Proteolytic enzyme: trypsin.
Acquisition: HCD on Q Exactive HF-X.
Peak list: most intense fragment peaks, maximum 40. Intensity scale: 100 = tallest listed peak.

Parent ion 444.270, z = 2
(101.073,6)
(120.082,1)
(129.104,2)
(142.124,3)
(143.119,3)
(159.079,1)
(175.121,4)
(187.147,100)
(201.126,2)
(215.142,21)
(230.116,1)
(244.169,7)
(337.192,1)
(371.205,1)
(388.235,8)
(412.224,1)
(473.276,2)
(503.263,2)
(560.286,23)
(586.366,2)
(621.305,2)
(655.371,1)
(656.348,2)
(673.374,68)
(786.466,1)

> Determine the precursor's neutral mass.
That works out to 886.525 Da: (m/z − 1.00728) × 2.

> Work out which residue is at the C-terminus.
K, lysine.

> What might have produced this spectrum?
TLSLTQPK
ID confidence: 98%
Other possibilities: none

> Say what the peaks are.
* 101.073 = Q immonium
* 129.104 = y1-H2O+
* 187.147 = a2+
* 201.126 = internal LS
* 215.142 = b2+
* 230.116 = internal TQ
* 244.169 = y2+
* 337.192 = y6++
* 473.276 = y4+
* 586.366 = y5+
* 655.371 = y6-H2O+
* 673.374 = y6+
* 786.466 = y7+

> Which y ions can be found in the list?
y2, y4, y5, y6 and y7.

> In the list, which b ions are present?
b2.